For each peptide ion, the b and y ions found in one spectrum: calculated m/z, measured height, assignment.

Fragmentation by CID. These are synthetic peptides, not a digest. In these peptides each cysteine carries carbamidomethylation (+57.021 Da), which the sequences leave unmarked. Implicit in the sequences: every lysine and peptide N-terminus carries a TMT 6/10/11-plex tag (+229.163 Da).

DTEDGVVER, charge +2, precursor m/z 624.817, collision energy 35
251.65=1% (y4++)
304.16=1% (y2+)
345.20=11% (b1+)
403.23=2% (y3+)
446.24=3% (b2+)
502.30=1% (y4+)
559.32=100% (y5+)
575.29=12% (b3+)
674.35=10% (y6+)
690.31=94% (b4+)
747.34=6% (b5+)
803.39=3% (y7+)
846.40=22% (b6+)
904.44=14% (y8+)
945.47=17% (b7+)
1074.52=22% (b8+)

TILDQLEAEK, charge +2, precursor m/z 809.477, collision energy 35
331.22=13% (b1+)
376.28=20% (y1+)
444.30=17% (b2+)
505.32=11% (y2+)
557.39=15% (b3+)
576.36=34% (y3+)
672.41=100% (b4+)
705.40=25% (y4+)
818.48=13% (y5+)
913.56=19% (b6+)
946.54=59% (y6+)
1042.60=29% (b7+)
1061.57=30% (y7+)
1113.64=12% (b8+)
1174.65=28% (y8+)
1242.68=18% (b9+)
1287.74=15% (y9+)

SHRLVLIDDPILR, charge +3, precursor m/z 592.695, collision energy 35
288.20=2% (y2+)
305.68=1% (b3++)
411.76=2% (b5++)
454.26=1% (b2+)
468.30=3% (b6++)
498.34=46% (y4+)
524.85=4% (b7++)
582.36=7% (b8++)
583.86=1% (y10++)
613.37=3% (y5+)
639.87=100% (b9++)
688.40=2% (b10++)
728.39=1% (y6+)
730.44=1% (y12++)
744.94=8% (b11++)
801.48=2% (b12++)
841.48=1% (y7+)

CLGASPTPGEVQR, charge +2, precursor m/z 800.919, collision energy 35
303.18=2% (y2+)
390.20=61% (b1+)
402.25=29% (y3+)
503.28=34% (b2+)
531.29=2% (y4+)
560.31=40% (b3+)
588.31=5% (y5+)
606.32=1% (y12++)
631.34=68% (b4+)
685.36=53% (y6+)
718.38=100% (b5+)
786.41=12% (y7+)
815.43=2% (b6+)
883.46=95% (y8+)
916.48=73% (b7+)
970.50=58% (y9+)
1041.53=24% (y10+)
1070.55=3% (b9+)
1098.55=84% (y11+)
1199.59=35% (b10+)
1211.64=52% (y12+)
1298.66=12% (b11+)
1426.72=19% (b12+)

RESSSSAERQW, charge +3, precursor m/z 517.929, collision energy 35
193.64=11% (b1++)
205.10=11% (y1+)
258.16=16% (b2++)
301.68=11% (b3++)
345.19=11% (b4++)
388.71=16% (b5++)
432.22=26% (b6++)
467.74=37% (b7++)
489.26=32% (y3+)
532.26=100% (b8++)
602.35=89% (b3+)
610.32=74% (b9++)
618.30=37% (y4+)
674.34=11% (b10++)
689.34=47% (y5+)
776.41=37% (b5+)
863.40=16% (y7+)
950.43=5% (y8+)
1037.46=5% (y9+)

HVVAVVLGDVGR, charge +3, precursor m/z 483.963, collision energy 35
232.14=2% (y2+)
283.19=3% (b3++)
308.67=3% (y6++)
318.71=4% (b4++)
331.21=4% (y3+)
358.21=4% (y7++)
368.24=25% (b5++)
407.74=3% (y8++)
417.77=87% (b6++)
443.26=2% (y9++)
446.24=8% (y4+)
466.30=1% (b2+)
474.32=100% (b7++)
503.26=88% (y5+)
560.34=4% (b9++)
565.37=1% (b3+)
609.87=5% (b10++)
616.34=20% (y6+)
636.40=3% (b4+)
638.38=3% (b11++)
715.41=4% (y7+)
735.47=4% (b5+)
834.54=3% (b6+)

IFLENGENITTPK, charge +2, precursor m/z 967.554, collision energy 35
343.25=12% (b1+)
376.28=15% (y1+)
473.33=100% (y2+)
490.32=20% (b2+)
574.38=15% (y3+)
603.41=17% (b3+)
675.42=30% (y4+)
732.45=29% (b4+)
788.51=9% (y5+)
846.49=17% (b5+)
902.55=17% (y6+)
903.51=12% (b6+)
1031.59=4% (y7+)
1032.56=23% (b7+)
1088.61=14% (y8+)
1146.60=25% (b8+)
1202.66=21% (y9+)
1259.68=34% (b9+)
1331.70=14% (y10+)
1360.73=17% (b10+)
1444.78=23% (y11+)
1461.78=21% (b11+)
1591.85=14% (y12+)

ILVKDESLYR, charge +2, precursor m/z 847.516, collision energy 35
338.18=2% (y2+)
343.25=11% (b1+)
451.27=2% (y3+)
456.34=12% (b2+)
514.35=8% (b5++)
538.30=27% (y4+)
555.41=11% (b3+)
570.32=3% (y7++)
578.87=4% (b6++)
619.85=2% (y8++)
622.39=4% (b7++)
667.34=93% (y5+)
676.39=16% (y9++)
678.93=3% (b8++)
760.46=15% (b9++)
782.37=8% (y6+)
912.66=5% (b4+)
1027.69=100% (b5+)
1139.63=12% (y7+)
1156.73=20% (b6+)
1238.69=13% (y8+)
1243.77=3% (b7+)
1351.78=26% (y9+)
1356.85=6% (b8+)
1519.91=13% (b9+)

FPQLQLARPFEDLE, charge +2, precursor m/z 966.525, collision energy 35
376.17=2% (y3+)
377.24=31% (b1+)
474.29=1% (b2+)
602.35=13% (b3+)
652.28=1% (y5+)
715.43=12% (b4+)
778.94=11% (b11++)
843.49=30% (b5+)
905.44=53% (y7+)
956.58=6% (b6+)
976.47=30% (y8+)
1027.61=52% (b7+)
1089.56=25% (y9+)
1217.62=14% (y10+)
1330.70=16% (y11+)
1458.76=2% (y12+)
1555.81=100% (y13+)
1556.88=70% (b11+)

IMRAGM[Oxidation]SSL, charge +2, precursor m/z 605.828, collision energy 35
219.13=8% (y2+)
306.17=6% (y3+)
343.25=33% (b1+)
351.22=6% (b4++)
379.73=8% (b5++)
434.70=3% (y8++)
453.20=17% (y4+)
474.29=25% (b2+)
496.76=39% (b7++)
510.22=6% (y5+)
540.28=100% (b8++)
581.26=11% (y6+)
630.40=14% (b3+)
701.43=8% (b4+)
737.36=6% (y7+)
758.45=6% (b5+)
868.40=42% (y8+)
905.49=6% (b6+)
992.52=14% (b7+)

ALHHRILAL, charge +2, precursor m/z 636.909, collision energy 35
301.21=16% (b1+)
344.71=4% (b4++)
414.29=39% (b2+)
422.76=31% (b5++)
430.27=1% (y7++)
479.30=19% (b6++)
486.81=2% (y8++)
535.84=45% (b7++)
551.35=28% (b3+)
571.36=100% (b8++)
585.41=12% (y5+)
688.41=10% (b4+)
722.47=24% (y6+)
844.51=2% (b5+)
859.53=30% (y7+)
957.59=1% (b6+)
972.61=17% (y8+)

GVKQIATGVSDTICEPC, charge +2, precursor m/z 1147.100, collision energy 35
565.17=2% (y4+)
607.39=2% (b8++)
656.92=6% (b9++)
700.44=2% (b10++)
743.52=2% (b3+)
757.95=25% (b11++)
808.47=14% (b12++)
865.02=11% (b13++)
871.58=5% (b4+)
945.03=21% (b14++)
984.66=9% (b5+)
1009.55=100% (b15++)
1055.70=9% (b6+)
1058.08=5% (b16++)
1156.75=3% (b7+)
1213.77=3% (b8+)
1312.84=11% (b9+)
1399.87=3% (b10+)
1514.89=9% (b11+)
1615.94=3% (b12+)
1729.03=8% (b13+)
1889.06=1% (b14+)

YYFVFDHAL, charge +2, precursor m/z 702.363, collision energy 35
340.20=4% (y3+)
393.23=2% (b1+)
455.22=2% (y4+)
556.30=4% (b2+)
601.30=100% (b7++)
636.82=88% (b8++)
703.37=3% (b3+)
802.43=16% (b4+)
949.50=11% (b5+)
1011.49=1% (y8+)
1064.53=46% (b6+)

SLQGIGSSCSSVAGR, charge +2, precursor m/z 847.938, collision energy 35
303.18=5% (y3+)
317.20=24% (b1+)
402.25=13% (y4+)
412.19=5% (y8++)
430.29=23% (b2+)
489.28=6% (y5+)
540.76=4% (y11++)
558.34=50% (b3+)
576.31=8% (y6+)
615.37=58% (b4+)
633.30=2% (y13++)
728.45=63% (b5+)
736.34=9% (y7+)
785.47=22% (b6+)
823.37=19% (y8+)
872.50=14% (b7+)
910.40=15% (y9+)
959.54=9% (b8+)
967.43=100% (y10+)
1080.51=17% (y11+)
1119.57=12% (b9+)
1137.53=81% (y12+)
1206.60=6% (b10+)
1265.59=31% (y13+)
1293.63=9% (b11+)
1378.67=24% (y14+)
1392.70=12% (b12+)
1463.74=6% (b13+)
1520.76=12% (b14+)